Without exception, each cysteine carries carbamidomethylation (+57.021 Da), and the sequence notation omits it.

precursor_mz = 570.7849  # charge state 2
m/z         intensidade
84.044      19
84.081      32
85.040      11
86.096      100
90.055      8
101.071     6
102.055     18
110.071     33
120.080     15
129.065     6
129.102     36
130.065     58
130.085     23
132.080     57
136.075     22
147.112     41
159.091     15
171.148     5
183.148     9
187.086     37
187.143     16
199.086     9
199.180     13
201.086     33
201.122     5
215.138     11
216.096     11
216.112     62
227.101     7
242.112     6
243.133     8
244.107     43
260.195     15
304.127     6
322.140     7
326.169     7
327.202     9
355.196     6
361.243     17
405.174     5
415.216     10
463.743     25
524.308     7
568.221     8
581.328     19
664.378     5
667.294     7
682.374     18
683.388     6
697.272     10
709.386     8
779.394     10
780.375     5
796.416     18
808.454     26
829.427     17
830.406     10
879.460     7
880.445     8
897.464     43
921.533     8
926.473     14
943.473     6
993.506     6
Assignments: 84.08 imm(K-NH3), 86.10 imm(L/I), 129.10 y1-H2O, 130.09 y1-NH3, 136.08 imm(Y), 147.11 y1, 159.09 imm(W), 187.14 internal TI-CO, 215.14 internal TI, 216.10 internal TN, 216.11 a2, 244.11 b2, 260.20 y2, 304.13 internal TGY-H2O, 322.14 internal TGY, 361.24 y3, 524.31 y4, 581.33 y5, 682.37 y6, 779.39 y7-NH3, 796.42 y7, 879.46 y8-H2O, 880.45 y8-NH3, 897.46 y8
Sequence: GWTNTGYTIK
Match confidence: 0.99
PTMs: none
Chemical formula: C52H77N13O16
Precursor mass error: -5.1 ppm
Cleavages seen: 8 of 9
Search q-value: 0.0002
Precursor neutral mass: 1139.555 Da

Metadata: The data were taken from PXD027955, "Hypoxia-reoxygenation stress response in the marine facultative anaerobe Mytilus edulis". Sample from Mytilus edulis. The sample: material: digestive gland mitochondria; extract: phosphoprotein enrichment; treatment: normoxic control. enzyme=trypsin. Spectrometer: Q Exactive.